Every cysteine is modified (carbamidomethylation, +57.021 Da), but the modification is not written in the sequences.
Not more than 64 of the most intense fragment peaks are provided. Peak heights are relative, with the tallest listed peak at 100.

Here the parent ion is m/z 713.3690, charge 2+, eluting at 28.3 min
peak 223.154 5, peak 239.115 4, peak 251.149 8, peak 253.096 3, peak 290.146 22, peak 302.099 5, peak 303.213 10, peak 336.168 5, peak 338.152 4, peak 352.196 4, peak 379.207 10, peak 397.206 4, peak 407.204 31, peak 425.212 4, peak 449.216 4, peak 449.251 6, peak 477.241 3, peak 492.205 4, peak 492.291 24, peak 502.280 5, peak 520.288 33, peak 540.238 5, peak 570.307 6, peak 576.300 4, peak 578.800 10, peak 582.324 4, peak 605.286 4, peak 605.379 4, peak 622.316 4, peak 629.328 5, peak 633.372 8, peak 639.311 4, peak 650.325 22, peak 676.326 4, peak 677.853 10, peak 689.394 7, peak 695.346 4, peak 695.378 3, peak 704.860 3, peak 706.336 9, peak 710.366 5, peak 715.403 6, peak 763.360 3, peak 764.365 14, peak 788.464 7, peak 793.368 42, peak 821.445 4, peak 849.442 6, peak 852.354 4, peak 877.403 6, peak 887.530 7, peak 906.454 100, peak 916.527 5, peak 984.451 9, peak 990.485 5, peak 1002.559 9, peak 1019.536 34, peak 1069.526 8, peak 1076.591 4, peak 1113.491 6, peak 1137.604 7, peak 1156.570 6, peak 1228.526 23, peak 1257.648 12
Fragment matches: 290.15 is y2+ +DR; 492.21 is y4+ +SD; 605.29 is y5+ +I; 706.34 is y6+ +T; 793.37 is y7+ +S; 906.45 is y8+ +I; 1019.54 is y9+ +I; 578.80 is y10++ +H; 1257.65 is y11+ +T; 629.33 is y11++; 677.85 is y12++ +P; 407.20 is b4+; 520.29 is b5+ +I; 633.37 is b6+ +I; 821.45 is b8+ +ST; 502.28 is b5-H2O+; 916.53 is b9-H2O+; 379.21 is a4+; 492.29 is a5+; 605.38 is a6+; 704.86 is precursor-NH3++; 223.15 is int(HI-CO); 239.12 is int(TH); 251.15 is int(HI); 336.17 is int(PTH); 352.20 is int(THI); 449.25 is int(PTHI)
Sequence: APTHIISTISDDR - 0.99
Formula: C60H100N18O22 | Calculated mass: 1424.7260 Da | Cleavages seen: 10 of 12 | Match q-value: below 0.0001
Further peaks fit a co-eluting peptide: STVHDVVLVGGSTR [z=2] - 425.21 is b4+; 477.24 is y5+; 540.24 is b5+; 639.31 is b6+; 689.39 is y7+; 788.46 is y8+; 887.53 is y9+; 1002.56 is y10+

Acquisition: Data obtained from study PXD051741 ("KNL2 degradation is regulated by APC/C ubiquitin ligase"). Organism of origin: Arabidopsis thaliana. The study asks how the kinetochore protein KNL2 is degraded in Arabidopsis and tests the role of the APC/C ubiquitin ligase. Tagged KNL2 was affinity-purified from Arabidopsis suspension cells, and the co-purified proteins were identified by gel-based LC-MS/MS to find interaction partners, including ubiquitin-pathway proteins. Conditions of this sample: extract: IgG bead affinity purification, in-gel tryptic digest. Proteins were cut into peptides with trypsin. Measured on maXis.